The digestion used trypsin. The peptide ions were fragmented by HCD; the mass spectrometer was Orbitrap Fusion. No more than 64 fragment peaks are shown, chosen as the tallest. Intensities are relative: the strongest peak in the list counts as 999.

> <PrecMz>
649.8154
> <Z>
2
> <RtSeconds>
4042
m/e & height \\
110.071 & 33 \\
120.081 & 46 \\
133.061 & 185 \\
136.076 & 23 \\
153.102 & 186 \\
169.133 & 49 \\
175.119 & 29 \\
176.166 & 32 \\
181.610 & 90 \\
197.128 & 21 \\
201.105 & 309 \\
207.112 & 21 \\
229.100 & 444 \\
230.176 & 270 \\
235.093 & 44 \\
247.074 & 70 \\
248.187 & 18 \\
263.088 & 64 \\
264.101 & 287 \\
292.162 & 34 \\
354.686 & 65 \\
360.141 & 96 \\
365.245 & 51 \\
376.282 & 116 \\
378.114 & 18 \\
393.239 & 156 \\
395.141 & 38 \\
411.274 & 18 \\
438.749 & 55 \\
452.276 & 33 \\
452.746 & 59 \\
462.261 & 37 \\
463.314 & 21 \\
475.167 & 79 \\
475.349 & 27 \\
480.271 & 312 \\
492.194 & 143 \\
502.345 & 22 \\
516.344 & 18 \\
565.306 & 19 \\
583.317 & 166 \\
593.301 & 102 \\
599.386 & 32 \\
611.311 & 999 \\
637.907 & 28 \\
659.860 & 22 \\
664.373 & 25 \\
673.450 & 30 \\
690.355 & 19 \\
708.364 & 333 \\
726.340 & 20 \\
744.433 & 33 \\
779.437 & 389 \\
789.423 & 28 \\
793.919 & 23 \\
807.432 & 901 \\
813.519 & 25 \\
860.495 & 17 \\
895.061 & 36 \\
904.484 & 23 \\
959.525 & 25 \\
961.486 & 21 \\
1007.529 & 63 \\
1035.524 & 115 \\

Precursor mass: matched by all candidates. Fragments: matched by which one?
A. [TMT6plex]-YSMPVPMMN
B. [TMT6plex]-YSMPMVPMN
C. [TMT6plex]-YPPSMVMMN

Best fit: A

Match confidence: high
What each peak is: 133.061 y1, 264.101 y2, 395.141 y3, 492.194 y4, 393.239 b1, 480.271 b2, 611.311 b3, 708.364 b4, 807.432 b5, 904.484 b6, 1035.524 b7, 247.074 y2-NH3, 378.114 y3-NH3, 475.167 y4-NH3, 462.261 b2-H2O, 593.301 b3-H2O, 690.355 b4-H2O, 789.423 b5-H2O, 365.245 a1, 452.276 a2, 583.317 a3, 779.437 a5, 1007.529 a7, 169.133 int. PV-CO, 197.128 int. PV, 201.105 int. MP-CO, 229.100 int. MP, 235.093 int. MM-CO, 263.088 int. MM, 360.141 int. PMM, 136.076 imm. Y